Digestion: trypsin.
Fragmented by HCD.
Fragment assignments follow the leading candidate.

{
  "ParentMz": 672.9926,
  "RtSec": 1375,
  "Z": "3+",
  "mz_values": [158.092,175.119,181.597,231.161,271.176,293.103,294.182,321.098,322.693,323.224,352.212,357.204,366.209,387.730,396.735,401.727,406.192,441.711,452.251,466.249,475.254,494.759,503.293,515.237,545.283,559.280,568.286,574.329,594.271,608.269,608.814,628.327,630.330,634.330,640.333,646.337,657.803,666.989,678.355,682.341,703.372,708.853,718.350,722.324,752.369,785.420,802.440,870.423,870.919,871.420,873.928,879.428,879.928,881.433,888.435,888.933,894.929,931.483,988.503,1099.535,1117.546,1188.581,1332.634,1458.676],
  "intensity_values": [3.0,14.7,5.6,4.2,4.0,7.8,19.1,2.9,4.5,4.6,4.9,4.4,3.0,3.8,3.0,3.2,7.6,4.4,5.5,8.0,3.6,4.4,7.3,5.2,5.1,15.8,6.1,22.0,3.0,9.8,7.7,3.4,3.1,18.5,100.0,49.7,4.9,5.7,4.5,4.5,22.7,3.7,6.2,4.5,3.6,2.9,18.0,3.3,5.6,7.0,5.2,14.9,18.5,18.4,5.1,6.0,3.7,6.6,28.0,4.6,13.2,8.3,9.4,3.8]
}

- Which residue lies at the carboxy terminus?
  R (arginine).

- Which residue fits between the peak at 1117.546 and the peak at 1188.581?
  That is a gap of 71.035, so it matches alanine (A) (residue mass 71.037).

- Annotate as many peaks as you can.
  175.119: y1 +R
503.293: y4 +SQL
574.329: y5 +A
703.372: y6 +E
802.440: y7 +V
401.727: y7(2+)
931.483: y8 +E
466.249: y8(2+)
988.503: y9 +G
494.759: y9(2+)
1117.546: y10 +E
559.280: y10(2+)
1188.581: y11 +A
1332.634: y13 +GS
231.161: b1(2+) +[+304.2071]-R
515.237: b7(2+)
608.269: b9(2+) +GE
657.803: b10(2+) +V
722.324: b11(2+) +E
158.092: y1-17
271.176: y2-17
785.420: y7-17
1099.535: y10-18
1458.676: y15-98
294.182: b3-98(2+)
322.693: b4-98(2+)
366.209: b5-98(2+)
406.192: b5-18(2+)
441.711: b6-18(2+)
608.814: b10-98(2+)
708.853: b12-98(2+)
752.369: b13-98(2+)
640.333: p-98(3+)
666.989: p-18(3+)

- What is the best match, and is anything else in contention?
  [+304.2071]-RGS[+79.9663]GSAEGEVEASQLR (prob. 0.99)

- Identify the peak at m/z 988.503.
  For m/z 988.503, the assignment is y9: the last 9 residues (GEVEASQLR), charge 1+.

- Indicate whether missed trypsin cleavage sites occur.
  Yes, 1: after R1.

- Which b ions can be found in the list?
  b1, b7, b9, b10 and b11.